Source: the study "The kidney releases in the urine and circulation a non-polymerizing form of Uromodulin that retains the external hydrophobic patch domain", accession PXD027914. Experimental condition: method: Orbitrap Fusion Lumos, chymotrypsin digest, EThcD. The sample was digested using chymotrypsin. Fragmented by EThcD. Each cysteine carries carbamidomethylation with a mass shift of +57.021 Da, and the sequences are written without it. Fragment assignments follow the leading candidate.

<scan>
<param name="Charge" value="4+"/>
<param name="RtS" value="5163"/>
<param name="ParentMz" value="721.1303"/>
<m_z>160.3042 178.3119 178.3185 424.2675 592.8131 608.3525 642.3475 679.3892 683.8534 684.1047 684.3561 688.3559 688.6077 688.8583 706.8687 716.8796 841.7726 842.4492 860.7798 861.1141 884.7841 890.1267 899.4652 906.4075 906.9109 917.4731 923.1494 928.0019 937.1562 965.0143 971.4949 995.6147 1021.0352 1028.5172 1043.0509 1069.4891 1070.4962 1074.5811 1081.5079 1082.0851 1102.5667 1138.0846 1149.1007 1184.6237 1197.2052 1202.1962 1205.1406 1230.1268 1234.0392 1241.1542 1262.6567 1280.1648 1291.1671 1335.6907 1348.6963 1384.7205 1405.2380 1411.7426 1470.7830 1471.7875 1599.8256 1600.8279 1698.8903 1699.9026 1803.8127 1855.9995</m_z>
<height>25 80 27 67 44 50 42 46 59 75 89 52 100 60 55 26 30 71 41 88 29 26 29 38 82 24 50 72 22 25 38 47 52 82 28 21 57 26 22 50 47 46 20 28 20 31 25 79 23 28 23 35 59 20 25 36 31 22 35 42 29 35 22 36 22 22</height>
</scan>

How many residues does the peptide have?
It contains 27 residues.

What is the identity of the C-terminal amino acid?
Leucine or isoleucine (L/I)

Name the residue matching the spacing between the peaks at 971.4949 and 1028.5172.
The two peaks differ by 57.0223; this matches glycine (G), residue mass 57.0215.

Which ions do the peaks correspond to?
424.2675 c4 | 592.8131 c11 2+ | 608.3525 c6 | 642.3475 c12 2+ | 679.3892 c7 | 706.8687 c13 2+ | 716.8796 prec-NH3 4+ | 842.4492 c8 | 861.1141 c24 3+ | 890.1267 c25 3+ | 917.4731 b26 3+ | 923.1494 c26 3+ | 928.0019 z17 2+ | 971.4949 c9 | 1021.0352 z19 2+ | 1028.5172 c10 | 1043.0509 c19 2+ | 1102.5667 z20 2+ | 1138.0846 z21 2+ | 1184.6237 c11 | 1205.1406 c22 2+ | 1230.1268 z23 2+ | 1262.6567 c23 2+ | 1291.1671 c24 2+ | 1470.7830 z14 | 1471.7875 z14+H | 1599.8256 z15 | 1600.8279 z15+H | 1698.8903 z16 | 1699.9026 z16+H | 1855.9995 z17+H

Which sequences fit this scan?
GLHVSPAYEGRVEQPPPPRNPLDGSVL
Est. probability: 99%